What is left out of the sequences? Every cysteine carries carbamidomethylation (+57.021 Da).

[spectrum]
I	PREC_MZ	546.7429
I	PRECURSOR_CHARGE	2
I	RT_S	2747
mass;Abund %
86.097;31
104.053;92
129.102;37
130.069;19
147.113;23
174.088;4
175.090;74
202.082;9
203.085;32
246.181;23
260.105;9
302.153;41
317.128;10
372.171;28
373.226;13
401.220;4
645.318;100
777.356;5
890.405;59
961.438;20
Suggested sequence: MAGGMPATDGGK
Reliability: secure
Other contenders: n/a
PTMs: none
Chemical formula: C43H73N13O16S2
Share of listed intensity explained: 72%
Bond coverage: 6 of 11
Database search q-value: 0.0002
Measured neutral mass: 1091.471 Da
Explained peaks: 645.318 (y(7)+) | 104.053 (immonium M) | 175.090 (a(2)+) | 890.405 (y(10)+) | 129.102 (y(1)-H2O+) | 203.085 (b(2)+) | 147.113 (y(1)+) | 961.438 (y(11)+) | 317.128 (b(4)+) | 260.105 (b(3)+)

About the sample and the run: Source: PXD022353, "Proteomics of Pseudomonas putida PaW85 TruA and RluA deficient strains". Biological source: Pseudomonas putida KT2440. Sample details: strain: PaW85 (KT2440 isogenic); material: whole cells; genotype: wild type; medium: M9 glucose + casamino acids; time: mid-log phase. The proteins underwent trypsin digestion. The spectra were recorded on LTQ Orbitrap XL.